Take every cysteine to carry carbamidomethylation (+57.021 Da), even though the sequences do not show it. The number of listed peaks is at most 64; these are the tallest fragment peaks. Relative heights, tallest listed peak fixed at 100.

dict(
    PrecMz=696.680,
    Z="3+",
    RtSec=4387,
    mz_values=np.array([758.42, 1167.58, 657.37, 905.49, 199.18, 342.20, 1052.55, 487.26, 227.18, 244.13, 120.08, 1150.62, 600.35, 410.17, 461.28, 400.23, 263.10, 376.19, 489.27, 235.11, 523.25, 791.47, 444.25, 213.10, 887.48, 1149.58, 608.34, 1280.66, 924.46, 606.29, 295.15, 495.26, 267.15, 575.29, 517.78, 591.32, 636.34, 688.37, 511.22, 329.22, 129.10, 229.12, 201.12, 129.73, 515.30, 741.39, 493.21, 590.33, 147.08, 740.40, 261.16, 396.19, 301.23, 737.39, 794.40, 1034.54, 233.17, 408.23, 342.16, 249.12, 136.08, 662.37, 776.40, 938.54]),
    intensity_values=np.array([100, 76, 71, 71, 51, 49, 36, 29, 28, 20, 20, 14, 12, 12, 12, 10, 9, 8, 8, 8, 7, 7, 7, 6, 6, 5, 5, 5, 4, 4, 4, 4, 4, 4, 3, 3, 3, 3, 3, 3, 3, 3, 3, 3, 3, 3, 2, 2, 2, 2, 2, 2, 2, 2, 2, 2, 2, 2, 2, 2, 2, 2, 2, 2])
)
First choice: TGEESVLAM[Oxidation]DTFPYLALSK
How sure: 60%
Runners-up: none of these (40%)
Annotation:
- 120.08: imm. F
- 129.10: y1-18
- 136.08: imm. Y
- 201.12: y4-17(2+)
- 329.22: y3-18
- 791.47: y7
- 938.54: y8

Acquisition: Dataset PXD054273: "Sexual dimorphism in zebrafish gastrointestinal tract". Sample species: Danio rerio. Experimental condition: material: gastrointestinal tract. Digestion protease: trypsin. The fragmentation method was HCD, and the measurements were made on Q Exactive HF.